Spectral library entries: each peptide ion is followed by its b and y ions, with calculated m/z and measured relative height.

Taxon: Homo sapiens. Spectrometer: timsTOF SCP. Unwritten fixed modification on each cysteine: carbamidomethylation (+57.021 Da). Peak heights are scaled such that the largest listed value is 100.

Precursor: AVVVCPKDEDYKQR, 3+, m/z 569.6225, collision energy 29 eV
270.181 | 31 "b3"
297.672 | 23 "y4++"
303.178 | 13 "y2"
355.185 | 14 "y5++"
369.250 | 20 "b4"
419.706 | 22 "y6++"
431.272 | 35 "y3"
529.280 | 11 "b5"
541.267 | 13 "y8++"
557.266 | 12 "b10++"
589.794 | 89 "y9++"
594.336 | 36 "y4"
669.809 | 59 "y10++"
709.363 | 14 "y5"
719.343 | 58 "y11++"
754.428 | 12 "b7"
768.877 | 100 "y12++"
818.412 | 10 "y13++"
838.405 | 9 "y6"
953.432 | 12 "y7"
1113.525 | 2 "b10"
1178.580 | 8 "y9"

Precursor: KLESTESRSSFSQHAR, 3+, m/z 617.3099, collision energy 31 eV
246.156 | 73 "y2"
511.274 | 91 "y4"
581.789 | 72 "y10++"
626.812 | 19 "b11++"
688.351 | 92 "b6"
696.834 | 68 "y12++"
740.350 | 82 "y13++"
804.872 | 100 "y14++"
861.414 | 48 "y15++"

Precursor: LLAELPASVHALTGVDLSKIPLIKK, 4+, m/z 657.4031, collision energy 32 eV
275.208 | 23 "y2"
298.213 | 65 "b3"
388.292 | 42 "y3"
427.255 | 72 "b4"
520.366 | 43 "y9++"
540.339 | 100 "b5"
551.816 | 19 "b11++"
577.879 | 77 "y10++"
598.429 | 81 "y5"
711.513 | 37 "y6"
736.927 | 65 "b15++"
798.508 | 50 "y15++"
867.038 | 61 "y16++"
926.640 | 8 "y8"
1044.133 | 79 "y20++"

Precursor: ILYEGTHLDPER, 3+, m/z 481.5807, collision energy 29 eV
383.696 | 64 "y6++"
401.214 | 76 "y3"
462.730 | 84 "y8++"
516.241 | 72 "y4"
527.252 | 100 "y9++"
608.783 | 51 "y10++"
629.325 | 45 "y5"
766.384 | 62 "y6"
814.409 | 21 "b7"
1053.496 | 11 "y9"

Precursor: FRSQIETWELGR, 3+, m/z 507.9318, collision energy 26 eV
232.140 | 38 "y2"
260.137 | 34 "b4++"
345.224 | 44 "y3"
431.725 | 67 "b7++"
474.267 | 37 "y4"
519.267 | 57 "b4"
524.764 | 19 "b8++"
632.352 | 42 "b5"
660.346 | 18 "y5"
761.394 | 100 "y6"

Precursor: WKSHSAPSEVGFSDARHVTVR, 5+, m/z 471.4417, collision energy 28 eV
375.235 | 39 "y3"
419.754 | 64 "y7++"
474.303 | 8 "y4"
477.267 | 43 "y8++"
520.783 | 85 "y9++"
555.272 | 46 "b10++"
583.783 | 68 "b11++"
594.318 | 23 "y10++"
611.362 | 39 "y5"
622.828 | 69 "y11++"
672.363 | 55 "y12++"
697.342 | 19 "b6"
758.347 | 100 "b14++"